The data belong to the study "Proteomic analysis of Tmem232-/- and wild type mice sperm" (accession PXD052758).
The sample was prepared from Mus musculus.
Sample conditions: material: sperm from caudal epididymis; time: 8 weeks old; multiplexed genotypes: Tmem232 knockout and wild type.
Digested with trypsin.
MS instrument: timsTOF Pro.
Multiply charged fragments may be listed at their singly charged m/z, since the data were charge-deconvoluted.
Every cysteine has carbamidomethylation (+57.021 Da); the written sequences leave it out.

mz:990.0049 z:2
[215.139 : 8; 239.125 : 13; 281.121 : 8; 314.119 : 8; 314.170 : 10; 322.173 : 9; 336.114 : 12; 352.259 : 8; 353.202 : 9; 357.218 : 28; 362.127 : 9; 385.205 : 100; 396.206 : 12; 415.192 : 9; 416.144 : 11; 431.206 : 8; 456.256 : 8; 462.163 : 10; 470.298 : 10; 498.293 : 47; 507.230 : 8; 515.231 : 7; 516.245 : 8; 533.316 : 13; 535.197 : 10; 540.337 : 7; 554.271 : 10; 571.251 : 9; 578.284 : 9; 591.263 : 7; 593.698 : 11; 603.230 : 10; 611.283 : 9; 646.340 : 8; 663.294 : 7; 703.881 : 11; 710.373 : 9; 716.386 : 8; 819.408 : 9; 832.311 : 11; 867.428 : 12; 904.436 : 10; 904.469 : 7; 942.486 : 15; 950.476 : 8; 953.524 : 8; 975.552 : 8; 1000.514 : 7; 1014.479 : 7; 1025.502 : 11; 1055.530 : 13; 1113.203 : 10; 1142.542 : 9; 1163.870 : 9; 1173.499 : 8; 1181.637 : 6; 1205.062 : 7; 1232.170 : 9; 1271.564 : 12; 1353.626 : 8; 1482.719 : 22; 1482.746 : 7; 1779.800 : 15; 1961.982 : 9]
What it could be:
1) AIAEIPLEEFGYDSPISK (probable)
Modifications: none
Formula: C91H139N19O30
Order taken from the database: A1-E4, P6-L7, E9-Y12, D13-K18
Fragment ions:
- int(IAE), 314.170
- b4, 385.205
- a5, 470.298
- b5, 498.293
- y6, 646.340
- y10, 1142.542
- y11, 1271.564